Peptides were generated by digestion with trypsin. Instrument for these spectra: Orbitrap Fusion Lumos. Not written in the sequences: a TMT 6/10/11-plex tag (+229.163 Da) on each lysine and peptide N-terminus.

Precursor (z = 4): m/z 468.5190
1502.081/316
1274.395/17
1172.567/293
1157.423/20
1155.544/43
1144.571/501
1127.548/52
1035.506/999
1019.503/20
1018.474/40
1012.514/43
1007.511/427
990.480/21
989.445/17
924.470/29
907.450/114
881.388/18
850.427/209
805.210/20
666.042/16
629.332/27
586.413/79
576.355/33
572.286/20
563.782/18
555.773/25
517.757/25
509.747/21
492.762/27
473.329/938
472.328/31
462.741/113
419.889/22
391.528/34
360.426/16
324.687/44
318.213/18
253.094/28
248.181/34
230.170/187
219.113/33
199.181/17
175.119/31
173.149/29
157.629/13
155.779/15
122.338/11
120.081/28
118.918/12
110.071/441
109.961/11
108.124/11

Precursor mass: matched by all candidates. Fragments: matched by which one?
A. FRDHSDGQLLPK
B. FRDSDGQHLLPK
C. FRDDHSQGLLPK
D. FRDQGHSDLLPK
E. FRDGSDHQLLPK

B, FRDSDGQHLLPK. b and y ions that find a matching peak: 5 for A, 8 for B, 5 for C, 5 for D and 6 for E.

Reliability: 0.99
Ions assigned: [(110.07, "immonium H"), (120.08, "immonium F"), (230.17, "tag ion"), (324.69, "b3^2+"), (391.53, "b8^3+"), (473.33, "y2"), (509.75, "b7-17^2+"), (586.41, "y3"), (850.43, "b5"), (907.45, "b6"), (1007.51, "a7"), (1018.47, "b7-17"), (1035.51, "b7"), (1144.57, "a8"), (1155.54, "b8-17"), (1172.57, "b8")]